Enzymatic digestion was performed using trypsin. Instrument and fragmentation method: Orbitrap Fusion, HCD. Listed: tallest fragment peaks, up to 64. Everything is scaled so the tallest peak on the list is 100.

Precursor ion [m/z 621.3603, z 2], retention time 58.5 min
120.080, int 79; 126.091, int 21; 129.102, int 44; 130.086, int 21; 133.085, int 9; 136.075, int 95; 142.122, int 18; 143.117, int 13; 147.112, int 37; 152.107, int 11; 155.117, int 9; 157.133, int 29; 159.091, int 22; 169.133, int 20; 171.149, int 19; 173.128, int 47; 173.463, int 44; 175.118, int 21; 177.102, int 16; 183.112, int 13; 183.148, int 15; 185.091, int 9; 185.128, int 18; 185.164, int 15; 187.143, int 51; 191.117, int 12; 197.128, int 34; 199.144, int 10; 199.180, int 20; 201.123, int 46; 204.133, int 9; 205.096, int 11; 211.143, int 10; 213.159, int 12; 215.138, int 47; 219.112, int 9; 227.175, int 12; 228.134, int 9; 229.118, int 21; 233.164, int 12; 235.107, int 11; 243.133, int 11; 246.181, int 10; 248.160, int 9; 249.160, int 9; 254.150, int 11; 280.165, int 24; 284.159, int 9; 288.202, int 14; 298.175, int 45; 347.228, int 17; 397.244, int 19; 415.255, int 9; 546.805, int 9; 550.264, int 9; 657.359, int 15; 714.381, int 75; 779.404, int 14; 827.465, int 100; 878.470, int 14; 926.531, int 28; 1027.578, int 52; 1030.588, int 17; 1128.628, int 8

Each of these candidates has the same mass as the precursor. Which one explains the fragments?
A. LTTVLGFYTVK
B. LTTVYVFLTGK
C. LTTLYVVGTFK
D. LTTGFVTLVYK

The answer is A. Matched b and y ions stand at 11 for A, 8 for B, 5 for C and 5 for D.

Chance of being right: 0.99
Fragment annotation: 827.465 y7, 136.075 imm Y, 120.080 imm F, 714.381 y6, 1027.578 y9, 187.143 a2, 173.128 TV-CO internal, 215.138 b2, 201.123 TV internal, 298.175 b3-H2O, 129.102 y1-H2O, 147.112 y1, 197.128 b2-H2O, 926.531 y8, 130.086 y1-NH3, 397.244 b4-H2O, 347.228 y3, 177.102 GF-CO internal, 657.359 y5, 185.164 VL-CO internal, 183.112 TV-H2O internal, 213.159 VL internal, 205.096 GF internal, 246.181 y2, 415.255 b4, 1128.628 y10